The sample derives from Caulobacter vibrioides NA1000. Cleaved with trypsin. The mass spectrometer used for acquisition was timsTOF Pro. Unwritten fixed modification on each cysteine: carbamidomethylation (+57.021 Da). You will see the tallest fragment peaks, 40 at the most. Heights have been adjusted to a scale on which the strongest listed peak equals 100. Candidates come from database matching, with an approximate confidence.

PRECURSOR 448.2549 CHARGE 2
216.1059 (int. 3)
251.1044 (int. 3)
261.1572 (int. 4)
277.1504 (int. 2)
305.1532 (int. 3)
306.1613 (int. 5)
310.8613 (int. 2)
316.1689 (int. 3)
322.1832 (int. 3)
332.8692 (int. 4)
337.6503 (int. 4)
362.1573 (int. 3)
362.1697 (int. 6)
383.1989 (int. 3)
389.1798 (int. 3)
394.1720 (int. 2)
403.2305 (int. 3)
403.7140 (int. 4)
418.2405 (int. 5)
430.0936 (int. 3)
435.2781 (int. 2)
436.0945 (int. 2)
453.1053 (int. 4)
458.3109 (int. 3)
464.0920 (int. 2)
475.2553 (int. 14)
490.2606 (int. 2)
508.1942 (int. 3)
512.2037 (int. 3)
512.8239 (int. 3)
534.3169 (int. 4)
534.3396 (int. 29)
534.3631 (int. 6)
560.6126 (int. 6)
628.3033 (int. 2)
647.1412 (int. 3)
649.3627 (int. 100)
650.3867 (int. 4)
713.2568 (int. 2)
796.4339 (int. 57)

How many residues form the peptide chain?
Residue count: 7.

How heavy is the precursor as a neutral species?
That works out to 894.495 Da: (m/z − 1.00728) × 2.

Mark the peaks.
y2 322.1832, y3 435.2781, y4 534.3396, y5 649.3627, y6 796.4339, b3 362.1697, y3-NH3 418.2405, internal LF 261.1572, internal FDVL 475.2553

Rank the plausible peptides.
VFDVLFR
Posterior probability: 99%
Close rivals: nothing close